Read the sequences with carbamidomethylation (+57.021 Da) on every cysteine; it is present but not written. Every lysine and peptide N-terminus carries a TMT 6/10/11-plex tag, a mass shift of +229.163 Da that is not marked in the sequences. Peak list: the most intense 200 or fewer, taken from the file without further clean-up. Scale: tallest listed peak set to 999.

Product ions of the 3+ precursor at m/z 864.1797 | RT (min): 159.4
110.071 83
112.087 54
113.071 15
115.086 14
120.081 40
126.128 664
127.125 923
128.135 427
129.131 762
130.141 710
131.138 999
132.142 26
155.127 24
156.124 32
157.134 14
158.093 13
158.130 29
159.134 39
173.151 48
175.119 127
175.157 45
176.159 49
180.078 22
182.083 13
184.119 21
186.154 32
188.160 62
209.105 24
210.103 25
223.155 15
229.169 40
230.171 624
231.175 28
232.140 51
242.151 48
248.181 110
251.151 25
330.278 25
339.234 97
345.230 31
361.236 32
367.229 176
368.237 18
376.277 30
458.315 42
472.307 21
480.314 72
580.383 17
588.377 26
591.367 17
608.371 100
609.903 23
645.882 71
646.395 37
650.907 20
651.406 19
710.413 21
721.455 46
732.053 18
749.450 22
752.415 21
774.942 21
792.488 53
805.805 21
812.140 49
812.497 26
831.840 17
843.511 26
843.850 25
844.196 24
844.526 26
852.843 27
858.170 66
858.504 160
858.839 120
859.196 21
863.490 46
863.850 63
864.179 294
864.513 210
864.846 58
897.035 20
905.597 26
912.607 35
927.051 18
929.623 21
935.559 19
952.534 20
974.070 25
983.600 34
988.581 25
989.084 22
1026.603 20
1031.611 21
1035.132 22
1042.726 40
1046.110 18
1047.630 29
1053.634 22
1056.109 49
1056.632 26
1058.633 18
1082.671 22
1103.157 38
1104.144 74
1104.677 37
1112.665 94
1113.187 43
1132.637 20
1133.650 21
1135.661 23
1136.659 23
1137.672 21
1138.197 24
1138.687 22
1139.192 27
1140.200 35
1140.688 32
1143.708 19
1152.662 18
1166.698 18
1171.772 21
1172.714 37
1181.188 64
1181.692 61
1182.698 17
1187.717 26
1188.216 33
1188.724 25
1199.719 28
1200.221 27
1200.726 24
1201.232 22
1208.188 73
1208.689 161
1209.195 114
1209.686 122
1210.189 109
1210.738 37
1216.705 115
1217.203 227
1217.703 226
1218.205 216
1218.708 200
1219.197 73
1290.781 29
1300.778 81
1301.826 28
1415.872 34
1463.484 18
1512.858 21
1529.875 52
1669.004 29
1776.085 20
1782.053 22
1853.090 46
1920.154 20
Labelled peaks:
ion	m/z
y1+ +R	175.119
y2+ +G	232.140
y3+ +L	345.230
y4+ +L	458.315
y6+ +NK	929.623
y9+ +EEL	1300.778
y11+ +ND	1529.875
y16++	1056.109
y17++ +L	1112.665
b1+ +H	367.229
b1++	184.119
b2+ +L	480.314
b3+ +Q	608.371
b4+ +L	721.455
b4++	361.236
b5+ +A	792.488
b9++	645.882
b10++ +E	710.413
b17++	1208.689
y1-NH3+	158.093
y17-NH3++	1104.144
b17-H2O++	1199.719
a1+	339.234
a3+	580.383
precursor-H2O+++	858.170
precursor-NH3+++	858.504
precursor+++	864.179
H immonium	110.071
R-NH3 immonium	112.087
intact tag	230.171
tag reporter	126.128
tag reporter	127.125
tag reporter	128.135
tag reporter	129.131
tag reporter	130.141
tag reporter	131.138
tag reporter M+1	132.142
intact tag M+1	231.175
precursor-NH3+++ M+1	858.839
precursor+++ M+1	864.513
precursor+++ M+2	864.846
b17-H2O++ M+1	1200.221
b17-H2O++ M+2	1200.726
b17-H2O++ M+3	1201.232
b17++ M+1	1209.195
Best hit: HLQLAIRNDEELNKLLGR
Estimated probability: 99%
Could also be: none found
Chemical formula: C108[13C]8H198N32[15N]2O32; Theoretical neutral mass: 2589.5120 Da; Precursor mass error: +2.0 ppm; Cleavages seen: 13 of 17; Measured neutral mass: 2589.517 Da; Order not shown by the fragments: I6-R7, N8-D9, E11-L12, N13-K14

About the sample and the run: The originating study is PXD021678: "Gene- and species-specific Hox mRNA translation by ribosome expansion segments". The sample comes from Mus musculus. Recorded for this sample: strain: C3H/10T1/2; material: cell lysate; extract: 4xS1m aptamer RNA pulldown, RNase A eluate. The sample was digested using trypsin. Acquired on LTQ Orbitrap Elite with HCD.